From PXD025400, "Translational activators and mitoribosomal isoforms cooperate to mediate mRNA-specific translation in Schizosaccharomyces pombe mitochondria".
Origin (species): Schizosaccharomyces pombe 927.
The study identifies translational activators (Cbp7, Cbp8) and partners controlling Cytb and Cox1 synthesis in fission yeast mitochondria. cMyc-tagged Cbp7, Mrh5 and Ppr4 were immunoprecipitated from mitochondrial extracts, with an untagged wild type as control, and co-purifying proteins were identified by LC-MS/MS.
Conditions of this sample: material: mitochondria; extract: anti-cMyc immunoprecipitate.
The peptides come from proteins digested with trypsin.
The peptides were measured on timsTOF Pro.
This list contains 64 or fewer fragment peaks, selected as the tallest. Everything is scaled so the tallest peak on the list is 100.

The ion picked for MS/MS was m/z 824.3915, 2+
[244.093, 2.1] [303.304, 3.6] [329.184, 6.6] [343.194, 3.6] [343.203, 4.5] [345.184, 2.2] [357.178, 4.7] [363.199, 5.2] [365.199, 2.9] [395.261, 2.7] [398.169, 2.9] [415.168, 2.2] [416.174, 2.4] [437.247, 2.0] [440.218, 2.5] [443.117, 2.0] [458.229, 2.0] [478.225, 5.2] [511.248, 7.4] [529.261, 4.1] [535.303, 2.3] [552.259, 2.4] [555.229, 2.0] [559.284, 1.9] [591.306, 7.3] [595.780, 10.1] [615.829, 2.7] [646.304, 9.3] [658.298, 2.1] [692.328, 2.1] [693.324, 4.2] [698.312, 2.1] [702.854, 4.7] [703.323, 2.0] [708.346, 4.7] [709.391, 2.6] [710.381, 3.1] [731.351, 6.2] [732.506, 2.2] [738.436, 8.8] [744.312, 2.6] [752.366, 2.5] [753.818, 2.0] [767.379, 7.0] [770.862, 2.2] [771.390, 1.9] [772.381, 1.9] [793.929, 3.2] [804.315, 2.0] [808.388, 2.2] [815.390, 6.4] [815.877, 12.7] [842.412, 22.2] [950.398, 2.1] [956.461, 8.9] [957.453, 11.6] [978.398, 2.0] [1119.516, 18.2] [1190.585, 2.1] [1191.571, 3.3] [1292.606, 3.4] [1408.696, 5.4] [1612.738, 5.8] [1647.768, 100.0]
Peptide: DAGLTAYNHNLDTSR - 99%
PTMs: none; Elemental formula: C68H106N22O26; Calculated monoisotopic mass: 1646.7649 Da; Bond coverage: 10 of 14; From protein: Biotin synthase (bio2, O59778); Residues: 162-176; Organism: Schizosaccharomyces pombe; Measured neutral mass: 1646.768 Da
Matched peaks: y(3) 363.199; y(4) 478.225; y(5) 591.306; y(7) 842.412; y(8) 956.461; y(9) 1119.516; y(10)++ 595.780; y(11)++ 646.304; y(12)++ 702.854; y(13)++ 731.351; b(3) 244.093; b(4) 357.178; b(5) 458.229; b(6) 529.261; b(7) 692.328; y(3)-H2O 345.184; b(5)-H2O 440.218; b(6)-H2O 511.248; a(4) 329.184; prec-H2O++ 815.390; prec-NH3++ 815.877; prec 1647.768